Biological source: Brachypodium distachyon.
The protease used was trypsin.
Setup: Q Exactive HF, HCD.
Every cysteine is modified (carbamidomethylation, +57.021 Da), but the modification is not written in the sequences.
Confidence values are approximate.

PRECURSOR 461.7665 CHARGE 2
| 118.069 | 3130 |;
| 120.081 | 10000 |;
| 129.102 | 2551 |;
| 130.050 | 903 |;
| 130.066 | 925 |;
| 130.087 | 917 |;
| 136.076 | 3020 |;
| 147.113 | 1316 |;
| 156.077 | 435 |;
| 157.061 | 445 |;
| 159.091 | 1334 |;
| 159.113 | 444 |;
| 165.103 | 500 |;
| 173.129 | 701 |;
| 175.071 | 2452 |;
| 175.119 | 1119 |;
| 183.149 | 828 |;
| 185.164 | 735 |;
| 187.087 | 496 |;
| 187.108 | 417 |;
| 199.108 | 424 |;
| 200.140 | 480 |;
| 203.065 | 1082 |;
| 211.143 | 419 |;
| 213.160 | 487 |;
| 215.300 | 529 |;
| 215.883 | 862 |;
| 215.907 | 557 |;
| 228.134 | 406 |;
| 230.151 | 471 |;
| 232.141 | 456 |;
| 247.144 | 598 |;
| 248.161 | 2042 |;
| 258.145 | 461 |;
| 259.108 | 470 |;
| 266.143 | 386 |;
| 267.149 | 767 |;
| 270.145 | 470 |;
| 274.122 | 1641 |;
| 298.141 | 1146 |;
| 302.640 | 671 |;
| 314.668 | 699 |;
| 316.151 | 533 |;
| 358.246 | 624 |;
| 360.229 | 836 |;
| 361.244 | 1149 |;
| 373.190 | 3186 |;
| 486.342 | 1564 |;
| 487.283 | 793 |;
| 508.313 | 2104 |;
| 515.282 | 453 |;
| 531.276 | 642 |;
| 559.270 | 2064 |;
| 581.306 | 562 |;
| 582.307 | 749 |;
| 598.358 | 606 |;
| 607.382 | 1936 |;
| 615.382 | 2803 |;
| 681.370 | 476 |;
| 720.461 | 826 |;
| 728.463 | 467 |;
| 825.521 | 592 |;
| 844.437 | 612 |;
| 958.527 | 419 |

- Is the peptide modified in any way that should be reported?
  Modifications to report: none.

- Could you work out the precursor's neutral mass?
  The neutral mass is 921.518 Da, from (m/z − 1.00728) × 2.

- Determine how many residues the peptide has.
  Residues: 8.

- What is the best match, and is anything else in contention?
  DSLVFLTK
Estimated probability: 99%

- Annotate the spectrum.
  120.08 is Imm-F; 129.10 is y1-H2O; 130.09 is y1-NH3; 147.11 is y1; 175.07 is a2; 203.07 is b2; 230.15 is y2-H2O; 248.16 is y2; 298.14 is b3-H2O; 316.15 is b3; 360.23 is internal LVF; 361.24 is y3; 508.31 is y4; 607.38 is y5; 720.46 is y6

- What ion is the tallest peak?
  The ion at m/z 120.081 is Imm-F, corresponding to the immonium ion of phenylalanine.

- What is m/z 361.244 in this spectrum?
  The peak at m/z 361.244 comes from y3, that is, the last 3 residues (LTK), charge 1+.

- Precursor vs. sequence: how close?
  The calculated m/z is 461.7658, so the error is +1.4 ppm.